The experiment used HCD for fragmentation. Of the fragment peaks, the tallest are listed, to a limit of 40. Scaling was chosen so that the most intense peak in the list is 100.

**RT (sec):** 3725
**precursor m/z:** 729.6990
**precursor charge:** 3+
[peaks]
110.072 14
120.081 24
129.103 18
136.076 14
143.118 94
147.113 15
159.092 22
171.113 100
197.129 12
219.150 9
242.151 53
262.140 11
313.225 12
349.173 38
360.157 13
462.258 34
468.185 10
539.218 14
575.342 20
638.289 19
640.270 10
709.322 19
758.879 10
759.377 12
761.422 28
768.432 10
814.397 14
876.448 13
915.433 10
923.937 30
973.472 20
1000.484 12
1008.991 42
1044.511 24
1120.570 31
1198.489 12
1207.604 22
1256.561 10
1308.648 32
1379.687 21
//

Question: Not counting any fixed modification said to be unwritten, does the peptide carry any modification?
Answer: No, none.

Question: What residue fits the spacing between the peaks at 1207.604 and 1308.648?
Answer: The spacing comes out at 101.044. That corresponds to threonine (T), residue mass 101.048.

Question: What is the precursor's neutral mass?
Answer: Multiplying (m/z − 1.00728) by 3 gives a neutral mass of 2186.075 Da.

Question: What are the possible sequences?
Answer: VAAVSDQHATSPFDWLLSDK
Match probability: 99%

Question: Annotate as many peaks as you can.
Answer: 147.11 = y1+; 262.14 = y2+; 349.17 = y3+; 462.26 = y4+; 575.34 = y5+; 761.42 = y6+; 876.45 = y7+; 1120.57 = y9+; 1207.60 = y10+; 1308.65 = y11+; 1379.69 = y12+; 758.88 = y13++; 923.94 = y16++; 973.47 = y17++; 1008.99 = y18++; 1044.51 = y19++; 171.11 = b2+; 242.15 = b3+; 129.10 = y1-H2O+; 814.40 = y14-NH3++; 1000.48 = y18-NH3++; 143.12 = a2+; 360.16 = internal PFD; 468.19 = internal SDQH; 110.07 = imm H; 120.08 = imm F; 159.09 = imm W; 759.38 = y13++ M+1